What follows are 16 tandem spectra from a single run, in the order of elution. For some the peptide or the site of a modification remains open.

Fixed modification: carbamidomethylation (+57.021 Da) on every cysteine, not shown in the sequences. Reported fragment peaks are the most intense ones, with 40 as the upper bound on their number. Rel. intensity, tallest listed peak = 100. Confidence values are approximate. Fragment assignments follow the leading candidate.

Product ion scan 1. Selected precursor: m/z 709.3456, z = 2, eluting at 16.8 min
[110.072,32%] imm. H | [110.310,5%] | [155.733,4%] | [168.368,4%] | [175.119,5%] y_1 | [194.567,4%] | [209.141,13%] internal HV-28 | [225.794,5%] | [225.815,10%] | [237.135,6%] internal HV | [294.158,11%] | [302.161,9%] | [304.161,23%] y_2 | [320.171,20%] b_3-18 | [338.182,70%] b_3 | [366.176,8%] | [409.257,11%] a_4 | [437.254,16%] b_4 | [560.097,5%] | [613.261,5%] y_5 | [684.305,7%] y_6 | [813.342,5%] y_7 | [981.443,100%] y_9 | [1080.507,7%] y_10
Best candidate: VTHVPAEAHGDER [99%]
Formula: C59H92N20O21
Calculated mass: 1416.6746 Da
Bond coverage: 7 of 12
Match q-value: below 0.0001

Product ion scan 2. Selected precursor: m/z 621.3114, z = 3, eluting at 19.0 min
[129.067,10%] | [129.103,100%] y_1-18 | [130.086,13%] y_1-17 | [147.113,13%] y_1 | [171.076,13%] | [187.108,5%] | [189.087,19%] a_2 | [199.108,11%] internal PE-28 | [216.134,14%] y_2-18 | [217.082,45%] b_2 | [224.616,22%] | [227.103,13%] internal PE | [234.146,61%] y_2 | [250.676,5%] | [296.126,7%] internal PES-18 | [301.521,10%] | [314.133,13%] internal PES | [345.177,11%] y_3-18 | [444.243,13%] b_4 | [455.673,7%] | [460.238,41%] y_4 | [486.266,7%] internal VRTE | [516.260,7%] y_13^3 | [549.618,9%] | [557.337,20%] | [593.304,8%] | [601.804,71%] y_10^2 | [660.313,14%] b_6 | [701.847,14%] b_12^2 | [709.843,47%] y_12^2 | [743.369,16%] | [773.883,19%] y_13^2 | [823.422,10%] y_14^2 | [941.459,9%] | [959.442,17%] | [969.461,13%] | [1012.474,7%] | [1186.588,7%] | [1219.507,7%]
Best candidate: TDVKTDVRTEEQPESK [90%]
Formula: C76H128N22O32
Calculated mass: 1860.9065 Da
Bond coverage: 7 of 15
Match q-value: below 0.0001

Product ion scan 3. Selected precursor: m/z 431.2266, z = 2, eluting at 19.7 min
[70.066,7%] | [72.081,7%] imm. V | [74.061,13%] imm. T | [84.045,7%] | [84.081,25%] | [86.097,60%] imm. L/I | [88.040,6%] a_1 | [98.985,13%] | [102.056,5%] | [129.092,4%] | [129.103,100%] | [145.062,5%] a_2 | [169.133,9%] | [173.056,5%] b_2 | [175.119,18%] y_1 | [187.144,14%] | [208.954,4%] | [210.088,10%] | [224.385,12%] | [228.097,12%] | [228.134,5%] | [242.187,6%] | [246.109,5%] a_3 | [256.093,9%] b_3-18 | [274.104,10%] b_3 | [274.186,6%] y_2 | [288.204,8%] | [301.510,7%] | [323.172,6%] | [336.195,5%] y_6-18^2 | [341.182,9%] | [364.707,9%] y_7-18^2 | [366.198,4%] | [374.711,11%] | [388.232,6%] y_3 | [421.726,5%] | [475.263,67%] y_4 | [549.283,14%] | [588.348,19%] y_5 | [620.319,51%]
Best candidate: DGTISNVR [99%]
Formula: C34H60N12O14
Calculated mass: 860.4352 Da
Bond coverage: 6 of 7
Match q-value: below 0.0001

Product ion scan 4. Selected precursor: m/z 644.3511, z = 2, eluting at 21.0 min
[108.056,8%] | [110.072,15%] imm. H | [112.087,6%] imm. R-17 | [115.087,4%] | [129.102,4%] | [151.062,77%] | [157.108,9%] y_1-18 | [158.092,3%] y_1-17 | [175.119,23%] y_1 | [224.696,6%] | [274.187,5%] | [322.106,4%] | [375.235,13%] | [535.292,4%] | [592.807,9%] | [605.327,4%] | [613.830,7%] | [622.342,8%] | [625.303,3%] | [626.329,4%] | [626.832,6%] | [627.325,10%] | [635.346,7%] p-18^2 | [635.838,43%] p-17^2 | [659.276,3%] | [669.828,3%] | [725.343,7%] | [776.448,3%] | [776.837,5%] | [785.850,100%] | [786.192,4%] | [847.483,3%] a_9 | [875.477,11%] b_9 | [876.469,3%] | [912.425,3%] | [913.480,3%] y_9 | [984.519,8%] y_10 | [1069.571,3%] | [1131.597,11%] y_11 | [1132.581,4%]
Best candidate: RFAGTTGIAHTR [90%]
Formula: C55H90N20O16
Calculated mass: 1286.6844 Da
Bond coverage: 5 of 11
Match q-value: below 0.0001

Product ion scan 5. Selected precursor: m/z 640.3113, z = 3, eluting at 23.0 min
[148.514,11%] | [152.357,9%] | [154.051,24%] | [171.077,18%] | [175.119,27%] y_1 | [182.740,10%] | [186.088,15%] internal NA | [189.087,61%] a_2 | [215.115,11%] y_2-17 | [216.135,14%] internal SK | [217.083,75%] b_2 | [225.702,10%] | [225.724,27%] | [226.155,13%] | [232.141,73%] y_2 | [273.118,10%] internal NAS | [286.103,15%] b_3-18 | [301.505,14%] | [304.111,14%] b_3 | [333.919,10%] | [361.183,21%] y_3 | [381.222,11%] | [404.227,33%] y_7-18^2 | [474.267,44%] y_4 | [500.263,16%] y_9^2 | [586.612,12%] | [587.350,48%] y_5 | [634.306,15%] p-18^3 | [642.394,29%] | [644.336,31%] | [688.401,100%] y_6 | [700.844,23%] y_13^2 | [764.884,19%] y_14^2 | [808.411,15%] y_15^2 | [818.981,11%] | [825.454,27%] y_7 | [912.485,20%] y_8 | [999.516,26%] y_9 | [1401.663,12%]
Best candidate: SESSKTDNASSHTLLEGR [99%]
Formula: C76H127N25O33
Calculated mass: 1917.9028 Da
Bond coverage: 13 of 17
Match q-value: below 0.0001

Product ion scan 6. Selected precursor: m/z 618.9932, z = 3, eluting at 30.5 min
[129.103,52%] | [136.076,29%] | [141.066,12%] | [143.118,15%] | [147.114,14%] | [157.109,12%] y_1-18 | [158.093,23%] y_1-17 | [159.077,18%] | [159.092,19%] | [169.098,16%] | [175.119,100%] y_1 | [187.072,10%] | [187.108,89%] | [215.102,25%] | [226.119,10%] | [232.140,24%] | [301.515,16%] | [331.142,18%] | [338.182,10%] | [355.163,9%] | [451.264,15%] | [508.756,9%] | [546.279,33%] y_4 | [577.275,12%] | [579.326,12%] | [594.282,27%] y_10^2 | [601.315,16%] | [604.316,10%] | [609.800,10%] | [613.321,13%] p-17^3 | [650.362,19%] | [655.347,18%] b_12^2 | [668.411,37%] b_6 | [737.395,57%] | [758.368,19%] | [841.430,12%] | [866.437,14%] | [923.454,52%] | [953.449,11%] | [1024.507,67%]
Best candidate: RLLAVDGDRTPDSFHR [90%]
Formula: C79H127N27O25
Calculated mass: 1853.9496 Da
Bond coverage: 3 of 15
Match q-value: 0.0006
Further peaks fit a co-eluting peptide: DVTGESAQLYR (2+, m/z 619.81): b_2 215.102, y_2 338.182, y_3 451.264, y_4 579.326, y_5 650.362, y_6 737.395, y_7 866.437, y_8 923.454, y_9 1024.507

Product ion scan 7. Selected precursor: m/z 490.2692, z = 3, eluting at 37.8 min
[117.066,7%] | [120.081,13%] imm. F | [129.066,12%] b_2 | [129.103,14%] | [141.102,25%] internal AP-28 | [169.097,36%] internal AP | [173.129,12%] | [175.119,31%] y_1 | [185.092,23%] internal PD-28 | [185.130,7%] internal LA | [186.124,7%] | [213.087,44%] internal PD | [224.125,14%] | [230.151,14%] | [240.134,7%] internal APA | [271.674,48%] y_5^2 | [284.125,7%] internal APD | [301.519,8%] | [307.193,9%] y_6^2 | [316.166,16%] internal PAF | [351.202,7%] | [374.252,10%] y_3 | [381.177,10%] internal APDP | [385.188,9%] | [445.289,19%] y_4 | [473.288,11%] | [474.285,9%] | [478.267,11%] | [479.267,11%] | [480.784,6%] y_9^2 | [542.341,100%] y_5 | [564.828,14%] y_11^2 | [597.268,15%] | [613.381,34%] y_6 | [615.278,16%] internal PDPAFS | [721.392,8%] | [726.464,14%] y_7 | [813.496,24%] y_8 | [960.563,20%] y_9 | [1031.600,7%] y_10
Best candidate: GAPDPAFSLAPAAKR [99%]
Formula: C66H105N19O19
Calculated mass: 1467.7834 Da
Bond coverage: 11 of 14
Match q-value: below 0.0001

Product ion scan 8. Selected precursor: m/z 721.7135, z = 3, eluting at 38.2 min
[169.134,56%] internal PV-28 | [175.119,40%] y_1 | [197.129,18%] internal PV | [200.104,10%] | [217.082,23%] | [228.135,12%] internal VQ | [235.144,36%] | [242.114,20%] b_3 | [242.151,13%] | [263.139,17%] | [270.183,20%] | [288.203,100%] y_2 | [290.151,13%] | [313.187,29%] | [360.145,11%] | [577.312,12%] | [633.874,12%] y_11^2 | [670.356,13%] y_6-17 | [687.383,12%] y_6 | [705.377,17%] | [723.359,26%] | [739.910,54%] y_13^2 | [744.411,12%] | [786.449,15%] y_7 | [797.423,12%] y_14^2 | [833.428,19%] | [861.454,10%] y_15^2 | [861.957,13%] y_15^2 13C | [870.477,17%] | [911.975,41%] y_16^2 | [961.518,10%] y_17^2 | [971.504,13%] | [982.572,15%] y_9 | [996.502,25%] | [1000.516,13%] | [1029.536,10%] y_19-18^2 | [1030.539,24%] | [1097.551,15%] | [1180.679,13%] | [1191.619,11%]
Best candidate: SGPVTQDPDRQPVVQVGDLR [99%]
Formula: C91H151N29O32
Calculated mass: 2162.1080 Da
Bond coverage: 11 of 19
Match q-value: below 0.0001

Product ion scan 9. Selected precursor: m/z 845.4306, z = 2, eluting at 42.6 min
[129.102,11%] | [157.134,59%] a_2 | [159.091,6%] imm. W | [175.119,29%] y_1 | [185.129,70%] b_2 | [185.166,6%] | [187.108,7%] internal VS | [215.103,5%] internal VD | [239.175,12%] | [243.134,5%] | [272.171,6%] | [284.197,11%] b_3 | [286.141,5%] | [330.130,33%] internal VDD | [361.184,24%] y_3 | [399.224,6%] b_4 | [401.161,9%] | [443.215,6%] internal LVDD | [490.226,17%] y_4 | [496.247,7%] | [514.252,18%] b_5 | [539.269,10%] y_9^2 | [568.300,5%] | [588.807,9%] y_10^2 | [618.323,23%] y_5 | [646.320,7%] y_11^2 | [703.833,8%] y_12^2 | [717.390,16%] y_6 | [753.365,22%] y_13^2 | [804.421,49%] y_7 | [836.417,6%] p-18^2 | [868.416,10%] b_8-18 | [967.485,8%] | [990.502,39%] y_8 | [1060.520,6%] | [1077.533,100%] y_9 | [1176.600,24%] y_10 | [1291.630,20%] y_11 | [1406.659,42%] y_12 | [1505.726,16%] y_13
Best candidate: ALVDDVSWSVKEGER [99%]
Formula: C73H116N20O26
Calculated mass: 1688.8370 Da
Bond coverage: 12 of 14
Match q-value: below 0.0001

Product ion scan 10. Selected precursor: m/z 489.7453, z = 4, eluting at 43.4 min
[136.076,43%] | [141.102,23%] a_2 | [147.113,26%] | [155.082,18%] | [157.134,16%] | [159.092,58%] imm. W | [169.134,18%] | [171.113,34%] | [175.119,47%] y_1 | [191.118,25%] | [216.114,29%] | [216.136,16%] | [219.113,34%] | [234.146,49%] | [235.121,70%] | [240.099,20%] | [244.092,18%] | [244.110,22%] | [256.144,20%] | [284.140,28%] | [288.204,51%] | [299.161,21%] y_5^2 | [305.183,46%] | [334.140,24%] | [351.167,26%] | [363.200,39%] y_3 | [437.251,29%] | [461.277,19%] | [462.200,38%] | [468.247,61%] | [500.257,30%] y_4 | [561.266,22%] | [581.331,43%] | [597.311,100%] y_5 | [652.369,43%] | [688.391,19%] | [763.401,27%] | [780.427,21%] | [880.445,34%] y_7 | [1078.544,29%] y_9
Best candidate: APGWLTDHPTPWPHSTR [90%]
Formula: C90H126N26O24
Calculated mass: 1954.9438 Da
Bond coverage: 6 of 16
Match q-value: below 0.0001

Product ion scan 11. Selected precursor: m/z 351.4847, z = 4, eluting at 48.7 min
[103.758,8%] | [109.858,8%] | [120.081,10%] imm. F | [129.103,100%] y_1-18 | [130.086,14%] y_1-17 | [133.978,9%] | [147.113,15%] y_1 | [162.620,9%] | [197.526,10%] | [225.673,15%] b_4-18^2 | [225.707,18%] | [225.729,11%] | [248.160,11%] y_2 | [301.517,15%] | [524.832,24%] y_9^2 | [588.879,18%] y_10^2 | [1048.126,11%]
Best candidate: ILKIFRITGLTK [90%]
Formula: C67H119N17O15
Calculated mass: 1401.9072 Da
Bond coverage: 4 of 11
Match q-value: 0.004

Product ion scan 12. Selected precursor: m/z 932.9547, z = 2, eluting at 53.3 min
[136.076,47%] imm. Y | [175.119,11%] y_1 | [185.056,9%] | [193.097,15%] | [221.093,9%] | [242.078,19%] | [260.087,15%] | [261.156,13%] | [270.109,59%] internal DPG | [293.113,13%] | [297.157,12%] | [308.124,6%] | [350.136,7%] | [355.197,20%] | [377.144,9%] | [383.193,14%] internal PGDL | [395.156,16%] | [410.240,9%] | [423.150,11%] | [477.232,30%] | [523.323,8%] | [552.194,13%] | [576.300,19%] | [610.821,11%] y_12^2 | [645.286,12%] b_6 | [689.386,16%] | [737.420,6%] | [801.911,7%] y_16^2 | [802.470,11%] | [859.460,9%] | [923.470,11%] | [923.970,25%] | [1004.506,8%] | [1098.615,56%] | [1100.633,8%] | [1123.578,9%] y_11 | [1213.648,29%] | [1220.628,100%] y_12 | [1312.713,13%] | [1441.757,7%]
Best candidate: FDPGDLPGGGSLSVEYVR [60%]; or other [40%]

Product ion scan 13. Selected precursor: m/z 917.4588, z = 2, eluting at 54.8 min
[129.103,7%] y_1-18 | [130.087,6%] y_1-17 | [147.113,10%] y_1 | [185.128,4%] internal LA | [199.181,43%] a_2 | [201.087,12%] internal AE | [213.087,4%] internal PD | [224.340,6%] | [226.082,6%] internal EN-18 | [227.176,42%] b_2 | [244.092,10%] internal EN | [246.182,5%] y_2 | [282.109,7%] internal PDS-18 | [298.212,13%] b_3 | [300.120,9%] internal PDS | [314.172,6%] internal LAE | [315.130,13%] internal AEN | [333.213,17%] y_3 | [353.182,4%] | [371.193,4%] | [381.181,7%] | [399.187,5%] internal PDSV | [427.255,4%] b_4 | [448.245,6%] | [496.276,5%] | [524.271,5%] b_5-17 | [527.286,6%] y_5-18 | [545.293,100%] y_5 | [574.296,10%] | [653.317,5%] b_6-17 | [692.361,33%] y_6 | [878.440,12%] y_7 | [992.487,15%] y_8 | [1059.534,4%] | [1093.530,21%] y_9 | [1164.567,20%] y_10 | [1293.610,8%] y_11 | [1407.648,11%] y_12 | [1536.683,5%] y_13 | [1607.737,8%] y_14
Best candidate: LLAENEATNWFPDSVK [99%]
Formula: C83H124N20O27
Calculated mass: 1832.8945 Da
Bond coverage: 13 of 15
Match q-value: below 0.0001

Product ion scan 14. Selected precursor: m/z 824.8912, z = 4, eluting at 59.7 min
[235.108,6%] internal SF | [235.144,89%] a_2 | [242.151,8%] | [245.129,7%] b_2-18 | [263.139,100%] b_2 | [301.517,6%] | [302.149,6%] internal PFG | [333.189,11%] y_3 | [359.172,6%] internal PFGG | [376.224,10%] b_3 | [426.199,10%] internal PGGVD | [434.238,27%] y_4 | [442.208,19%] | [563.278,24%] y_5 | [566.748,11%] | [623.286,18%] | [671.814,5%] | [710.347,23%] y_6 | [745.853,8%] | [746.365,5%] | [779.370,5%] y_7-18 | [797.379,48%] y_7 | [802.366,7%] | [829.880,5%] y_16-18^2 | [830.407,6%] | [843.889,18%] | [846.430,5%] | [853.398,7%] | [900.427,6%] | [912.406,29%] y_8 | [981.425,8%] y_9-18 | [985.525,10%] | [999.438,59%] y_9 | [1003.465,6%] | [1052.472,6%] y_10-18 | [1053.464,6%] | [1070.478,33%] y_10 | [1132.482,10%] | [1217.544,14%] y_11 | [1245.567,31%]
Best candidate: YVIPGGVDAHTHMELPFGGTFASDSFETGTR [90%]
Formula: C147H214N38O47S
Calculated mass: 3295.5244 Da
Bond coverage: 11 of 30
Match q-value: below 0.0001

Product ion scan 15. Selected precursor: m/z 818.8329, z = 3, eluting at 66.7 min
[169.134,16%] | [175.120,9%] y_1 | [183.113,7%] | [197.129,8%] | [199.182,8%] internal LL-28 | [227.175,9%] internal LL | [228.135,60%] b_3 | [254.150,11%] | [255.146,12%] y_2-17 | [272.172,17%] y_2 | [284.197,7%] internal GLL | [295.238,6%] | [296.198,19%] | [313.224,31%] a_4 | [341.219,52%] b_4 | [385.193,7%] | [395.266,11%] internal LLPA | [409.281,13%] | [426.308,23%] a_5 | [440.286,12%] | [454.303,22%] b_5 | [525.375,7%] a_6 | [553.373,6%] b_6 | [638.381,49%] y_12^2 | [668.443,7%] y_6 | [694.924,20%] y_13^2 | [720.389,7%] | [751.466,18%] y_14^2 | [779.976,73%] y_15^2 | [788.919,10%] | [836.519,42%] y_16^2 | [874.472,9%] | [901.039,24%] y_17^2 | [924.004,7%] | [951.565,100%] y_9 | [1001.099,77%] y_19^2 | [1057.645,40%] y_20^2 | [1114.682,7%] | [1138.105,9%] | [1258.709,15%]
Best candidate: GGLLLVTELGLLPARPGEVALIPR [99%]
Formula: C113H196N30O30
Calculated mass: 2453.4734 Da
Bond coverage: 14 of 23
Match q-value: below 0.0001

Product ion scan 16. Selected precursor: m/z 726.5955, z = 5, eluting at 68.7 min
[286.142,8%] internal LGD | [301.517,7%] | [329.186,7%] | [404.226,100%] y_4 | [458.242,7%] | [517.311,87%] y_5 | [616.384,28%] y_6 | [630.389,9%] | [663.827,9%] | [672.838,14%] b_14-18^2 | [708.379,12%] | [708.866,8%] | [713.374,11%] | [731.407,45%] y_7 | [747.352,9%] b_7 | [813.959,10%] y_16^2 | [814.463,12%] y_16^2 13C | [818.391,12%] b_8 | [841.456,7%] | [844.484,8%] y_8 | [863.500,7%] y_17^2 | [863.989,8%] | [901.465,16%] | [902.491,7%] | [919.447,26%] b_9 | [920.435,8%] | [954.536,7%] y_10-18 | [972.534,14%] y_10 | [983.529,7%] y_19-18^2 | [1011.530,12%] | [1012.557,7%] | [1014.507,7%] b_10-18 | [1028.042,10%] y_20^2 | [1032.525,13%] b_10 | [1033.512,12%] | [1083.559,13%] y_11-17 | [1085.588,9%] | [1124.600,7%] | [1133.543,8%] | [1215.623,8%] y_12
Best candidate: KAMLGDMATLTGATVIAEEVGLKLDQAGLDVLGTAR [90%]
Formula: C156H270N42O52S2
Calculated mass: 3627.9216 Da
Bond coverage: 14 of 35
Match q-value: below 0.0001

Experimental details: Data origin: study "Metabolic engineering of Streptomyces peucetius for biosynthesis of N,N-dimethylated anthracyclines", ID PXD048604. Sample source (organism): Streptomyces peucetius subsp. caesius. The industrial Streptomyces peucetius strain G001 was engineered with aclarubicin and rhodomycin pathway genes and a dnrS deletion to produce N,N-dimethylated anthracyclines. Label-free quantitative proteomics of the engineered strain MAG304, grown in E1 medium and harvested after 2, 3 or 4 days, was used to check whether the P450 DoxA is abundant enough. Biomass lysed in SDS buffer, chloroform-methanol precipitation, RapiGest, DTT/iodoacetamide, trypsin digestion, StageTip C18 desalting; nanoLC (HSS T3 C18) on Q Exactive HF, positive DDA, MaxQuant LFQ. The peptides come from proteins digested with trypsin. Instrument: Q Exactive HF; fragmentation: HCD.